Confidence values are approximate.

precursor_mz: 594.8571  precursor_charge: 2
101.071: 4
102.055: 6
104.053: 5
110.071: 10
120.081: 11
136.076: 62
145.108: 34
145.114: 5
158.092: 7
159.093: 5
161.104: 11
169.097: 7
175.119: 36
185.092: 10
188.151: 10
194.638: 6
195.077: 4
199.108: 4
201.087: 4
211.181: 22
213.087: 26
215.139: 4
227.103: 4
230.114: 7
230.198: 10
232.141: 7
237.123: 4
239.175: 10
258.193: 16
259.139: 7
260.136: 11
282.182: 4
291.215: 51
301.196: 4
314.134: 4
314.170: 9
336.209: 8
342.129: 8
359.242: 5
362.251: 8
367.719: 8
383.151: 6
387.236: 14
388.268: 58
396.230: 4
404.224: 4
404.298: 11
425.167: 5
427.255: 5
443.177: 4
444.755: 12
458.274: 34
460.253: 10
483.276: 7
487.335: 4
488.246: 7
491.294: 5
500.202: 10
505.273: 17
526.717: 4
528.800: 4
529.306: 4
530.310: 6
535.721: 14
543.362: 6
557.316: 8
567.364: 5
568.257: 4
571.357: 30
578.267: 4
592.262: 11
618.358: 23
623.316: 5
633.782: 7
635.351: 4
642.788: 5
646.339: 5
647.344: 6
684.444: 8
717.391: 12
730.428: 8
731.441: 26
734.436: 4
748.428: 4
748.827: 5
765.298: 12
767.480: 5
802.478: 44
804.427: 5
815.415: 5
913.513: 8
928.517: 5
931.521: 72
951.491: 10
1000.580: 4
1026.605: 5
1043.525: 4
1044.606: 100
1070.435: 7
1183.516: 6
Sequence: (+144.10)-LEALITQTR
Reliability: 99%
Mods: an iTRAQ 4-plex tag on the N-terminus
Calculated monoisotopic mass: 1187.6996 Da
Cleavages seen: 7 of 8
Protein: Signal recognition particle subunit SRP68 (Srp68, Q8BMA6)
Observed mass: 1187.700 Da
Residues whose order the peaks leave open: Q7-T8
Ion assignments: 175.119 (y1), 404.224 (y3), 505.273 (y4), 618.358 (y5), 731.441 (y6), 802.478 (y7), 931.521 (y8), 258.193 (b1), 387.236 (b2), 458.274 (b3), 571.357 (b4), 684.444 (b5), 158.092 (y1-NH3), 259.139 (y2-NH3), 488.246 (y4-NH3), 913.513 (y8-H2O), 767.480 (b6-H2O), 230.198 (a1), 359.242 (a2), 543.362 (a4), 314.170 (internal-EAL), 427.255 (internal-EALI), 101.071 (immonium Q), 102.055 (immonium E), 145.108 (cleaved tag)

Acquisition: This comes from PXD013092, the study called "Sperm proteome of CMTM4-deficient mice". The sample originates from Mus musculus. Recorded for this sample: material: sperm; itraq mix: Cmtm4 knockout and wild type. Enzymatic digestion was performed using trypsin. Spectra were acquired on Q Exactive.